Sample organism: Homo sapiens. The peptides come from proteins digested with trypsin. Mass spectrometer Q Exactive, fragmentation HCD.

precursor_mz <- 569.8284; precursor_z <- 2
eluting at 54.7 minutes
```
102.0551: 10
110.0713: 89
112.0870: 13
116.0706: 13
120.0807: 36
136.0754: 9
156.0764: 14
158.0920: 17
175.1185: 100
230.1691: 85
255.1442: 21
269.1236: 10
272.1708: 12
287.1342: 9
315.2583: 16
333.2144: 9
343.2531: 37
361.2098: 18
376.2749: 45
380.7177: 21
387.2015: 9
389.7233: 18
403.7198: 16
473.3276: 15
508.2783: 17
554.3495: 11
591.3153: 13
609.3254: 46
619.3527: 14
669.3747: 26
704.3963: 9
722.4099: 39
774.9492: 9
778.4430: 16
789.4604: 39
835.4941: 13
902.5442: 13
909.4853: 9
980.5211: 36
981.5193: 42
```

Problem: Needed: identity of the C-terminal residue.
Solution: R, arginine.

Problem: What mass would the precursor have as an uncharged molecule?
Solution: The value is 1137.642 Da, the product of (m/z − 1.00728) and 2.

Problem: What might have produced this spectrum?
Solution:
- [+229.1629]-MFTILER (confidence 0.99)

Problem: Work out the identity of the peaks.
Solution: 175.1185 (y1) | 778.4430 (y6) | 389.7233 (y6++) | 361.2098 (b1) | 508.2783 (b2) | 609.3254 (b3) | 722.4099 (b4) | 835.4941 (b5) | 158.0920 (y1-NH3) | 287.1342 (y2-NH3) | 380.7177 (y6-H2O++) | 591.3153 (b3-H2O) | 704.3963 (b4-H2O) | 333.2144 (a1) | 102.0551 (imm(E)) | 112.0870 (imm(R-NH3)) | 120.0807 (imm(F)) | 230.1691 (tag ion)

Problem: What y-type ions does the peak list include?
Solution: y1 and y6.